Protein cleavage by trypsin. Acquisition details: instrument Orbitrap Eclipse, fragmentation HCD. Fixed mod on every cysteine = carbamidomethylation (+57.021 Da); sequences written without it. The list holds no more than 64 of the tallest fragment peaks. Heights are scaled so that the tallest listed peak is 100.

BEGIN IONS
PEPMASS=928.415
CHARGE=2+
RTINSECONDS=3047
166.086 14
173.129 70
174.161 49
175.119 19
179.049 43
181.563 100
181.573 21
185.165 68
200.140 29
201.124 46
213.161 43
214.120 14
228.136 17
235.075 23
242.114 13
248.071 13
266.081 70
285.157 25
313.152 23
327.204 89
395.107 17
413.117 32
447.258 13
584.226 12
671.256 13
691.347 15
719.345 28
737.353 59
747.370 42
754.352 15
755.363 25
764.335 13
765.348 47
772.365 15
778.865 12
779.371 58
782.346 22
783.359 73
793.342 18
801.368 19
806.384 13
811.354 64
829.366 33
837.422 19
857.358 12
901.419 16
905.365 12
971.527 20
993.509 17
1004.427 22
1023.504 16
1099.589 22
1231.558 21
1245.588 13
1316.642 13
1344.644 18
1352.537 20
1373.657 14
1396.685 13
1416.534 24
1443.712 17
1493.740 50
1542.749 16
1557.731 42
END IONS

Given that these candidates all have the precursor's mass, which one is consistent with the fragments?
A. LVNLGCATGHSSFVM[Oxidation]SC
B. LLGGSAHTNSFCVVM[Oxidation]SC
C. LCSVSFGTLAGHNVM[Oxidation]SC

A.

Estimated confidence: high, 99%
Labelled peaks: {"179.05": "y1", "185.17": "a2", "213.16": "b2", "248.07": "y2-H2O", "266.08": "y2", "285.16": "NLG internal", "327.20": "b3", "395.11": "y3-H2O", "413.12": "y3", "671.26": "y12-H2O^2", "1023.50": "b10", "1316.64": "a13", "1344.64": "b13", "1352.54": "y13-CH4SO", "1416.53": "y13", "1443.71": "b14"}